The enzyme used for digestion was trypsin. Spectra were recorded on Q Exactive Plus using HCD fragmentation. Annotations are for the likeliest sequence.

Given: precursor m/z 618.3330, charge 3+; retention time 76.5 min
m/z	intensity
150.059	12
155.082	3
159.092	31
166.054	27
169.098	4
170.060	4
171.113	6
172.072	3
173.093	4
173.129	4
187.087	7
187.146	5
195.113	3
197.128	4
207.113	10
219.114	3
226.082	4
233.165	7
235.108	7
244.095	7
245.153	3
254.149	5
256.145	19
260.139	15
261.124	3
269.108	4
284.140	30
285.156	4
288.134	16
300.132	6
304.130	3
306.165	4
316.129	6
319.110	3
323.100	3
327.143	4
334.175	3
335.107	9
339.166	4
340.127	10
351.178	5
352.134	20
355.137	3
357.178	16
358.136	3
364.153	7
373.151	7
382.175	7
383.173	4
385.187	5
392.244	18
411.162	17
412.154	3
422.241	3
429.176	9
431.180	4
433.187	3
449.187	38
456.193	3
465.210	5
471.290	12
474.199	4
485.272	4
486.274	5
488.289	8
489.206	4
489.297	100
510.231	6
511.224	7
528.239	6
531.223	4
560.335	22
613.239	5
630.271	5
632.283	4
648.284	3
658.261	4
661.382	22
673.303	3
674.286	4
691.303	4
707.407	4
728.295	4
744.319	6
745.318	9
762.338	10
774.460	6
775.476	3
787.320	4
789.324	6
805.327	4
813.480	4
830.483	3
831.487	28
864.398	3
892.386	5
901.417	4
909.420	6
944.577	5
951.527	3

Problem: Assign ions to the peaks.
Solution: 392.244 y4 | 489.297 y5 +P | 245.153 y5++ | 560.335 y6 +A | 661.382 y7 +T | 774.460 y8 +L | 831.487 y9 +G | 944.577 y10 +L | 244.095 b2 +EN | 358.136 b3 +N | 429.176 b4 +A | 528.239 b5 +V | 691.303 b6 +Y | 762.338 b7 +A | 909.420 b8 +F | 471.290 y5-H2O | 813.480 y9-H2O | 226.082 b2-H2O | 340.127 b3-H2O | 411.162 b4-H2O | 412.154 b4-NH3 | 510.231 b5-H2O | 511.224 b5-NH3 | 673.303 b6-H2O | 674.286 b6-NH3 | 744.319 b7-H2O | 745.318 b7-NH3 | 892.386 b8-NH3 | 155.082 internal PG | 169.098 internal AP | 171.113 internal AV | 173.093 internal TA | 195.113 internal PP | 207.113 internal YA-CO | 219.114 internal AF | 235.108 internal YA | 285.156 internal NAV | 300.132 internal NNA | 334.175 internal AVY | 339.166 internal PPGS | 382.175 internal YAF

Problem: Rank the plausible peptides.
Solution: ENNAVYAFLGLTAPPGSK[Label:2H(4)] [high, 99%]

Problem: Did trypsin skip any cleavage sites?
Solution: There are none.

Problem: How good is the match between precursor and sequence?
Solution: The error is +5.6 ppm, given a calculated m/z of 618.3296.